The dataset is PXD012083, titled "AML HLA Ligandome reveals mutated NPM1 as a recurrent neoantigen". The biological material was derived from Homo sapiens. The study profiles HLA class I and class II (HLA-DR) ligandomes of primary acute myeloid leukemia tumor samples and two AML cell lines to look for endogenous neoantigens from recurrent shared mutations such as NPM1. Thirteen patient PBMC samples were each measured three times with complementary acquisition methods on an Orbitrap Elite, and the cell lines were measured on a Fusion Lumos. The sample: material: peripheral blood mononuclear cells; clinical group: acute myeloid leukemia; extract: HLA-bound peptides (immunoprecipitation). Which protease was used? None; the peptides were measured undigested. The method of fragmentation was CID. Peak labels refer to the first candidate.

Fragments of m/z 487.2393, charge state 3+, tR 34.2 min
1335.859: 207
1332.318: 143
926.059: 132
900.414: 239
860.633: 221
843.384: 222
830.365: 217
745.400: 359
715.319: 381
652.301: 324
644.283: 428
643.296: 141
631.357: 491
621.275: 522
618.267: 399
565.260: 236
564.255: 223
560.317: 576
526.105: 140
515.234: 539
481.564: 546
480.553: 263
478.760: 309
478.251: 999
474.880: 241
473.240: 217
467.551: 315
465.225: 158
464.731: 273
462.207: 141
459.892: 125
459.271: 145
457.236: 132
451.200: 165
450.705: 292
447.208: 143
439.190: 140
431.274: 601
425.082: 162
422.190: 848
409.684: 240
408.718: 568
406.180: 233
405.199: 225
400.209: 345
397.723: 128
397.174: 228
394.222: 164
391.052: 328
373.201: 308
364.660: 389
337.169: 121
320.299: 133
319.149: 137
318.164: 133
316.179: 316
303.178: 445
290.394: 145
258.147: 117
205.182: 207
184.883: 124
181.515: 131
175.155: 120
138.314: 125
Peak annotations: 303.178 -> y2, 316.179 -> y5^2, 373.201 -> y6^2, 400.209 -> b3, 406.180 -> b7-H2O^2, 408.718 -> y7^2, 431.274 -> y3, 450.705 -> b8^2, 464.731 -> y8-NH3^2, 473.240 -> y8^2, 481.564 -> parent-NH3^3, 515.234 -> b4, 560.317 -> y4, 631.357 -> y5, 643.296 -> b11^2, 644.283 -> b5, 715.319 -> b6, 745.400 -> y6
Top hit: GRWDEANAEKQR (0.99)
Modifications: none
Formula: C60H94N22O21
Theoretical neutral mass: 1458.6964 Da
Bonds covered: 9 of 11
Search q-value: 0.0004
Species: Homo sapiens
Neutral mass: 1458.696 Da
Residues the ladder does not order: G1-W3